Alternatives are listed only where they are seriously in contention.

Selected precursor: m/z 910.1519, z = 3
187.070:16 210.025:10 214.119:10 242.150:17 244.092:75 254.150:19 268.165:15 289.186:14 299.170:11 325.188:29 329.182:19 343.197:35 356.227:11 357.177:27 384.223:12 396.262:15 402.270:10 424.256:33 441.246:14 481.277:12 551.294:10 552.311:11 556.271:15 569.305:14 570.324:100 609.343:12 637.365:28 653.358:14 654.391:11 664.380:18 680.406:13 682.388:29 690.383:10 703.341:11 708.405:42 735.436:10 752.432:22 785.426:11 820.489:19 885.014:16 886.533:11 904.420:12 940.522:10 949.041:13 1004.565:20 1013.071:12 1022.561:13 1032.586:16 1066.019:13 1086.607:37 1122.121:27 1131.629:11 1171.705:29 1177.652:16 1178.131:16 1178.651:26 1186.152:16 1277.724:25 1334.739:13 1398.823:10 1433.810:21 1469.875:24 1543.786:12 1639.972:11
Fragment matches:
* 187.07 = b2
* 242.15 = AGL internal
* 244.09 = b3
* 289.19 = y3
* 299.17 = GLQ internal
* 329.18 = a4
* 357.18 = b4
* 402.27 = y4
* 556.27 = b6
* 703.34 = b7
* 735.44 = y14^2+
* 820.49 = y16^2+
* 885.01 = y17^2+
* 886.53 = y8
* 940.52 = y18-NH3^2+
* 949.04 = y18^2+
* 1004.57 = y19-NH3^2+
* 1013.07 = y19^2+
* 1086.61 = y20^2+
* 1122.12 = y21^2+
* 1171.71 = y11
* 1177.65 = y22-NH3^2+
* 1186.15 = y22^2+
* 1398.82 = y13
* 1469.88 = y14
* 1639.97 = y16
Best match: DAGLQAFQQEGIANITALKDQLLAAK picked at isotope +1
ID confidence: 90%
PTMs: none; Elemental formula: C120H199N33O39; Calculated monoisotopic mass: 2726.4603 Da; Taxon: Homo sapiens; Measured neutral mass: 2727.434 Da (M+1 peak); Order not fixed by the main ion series: D1-A2, G11-I12, N14-I15, T16-L18, K19-L22, A24-K26

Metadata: This one is from Homo sapiens. The sample: material: lung tissue; clinical group: lung adenocarcinoma tumor; method: nanoLC-MS/MS, Q Exactive Plus, data-dependent, label-free. The technique used to fragment the peptides was HCD.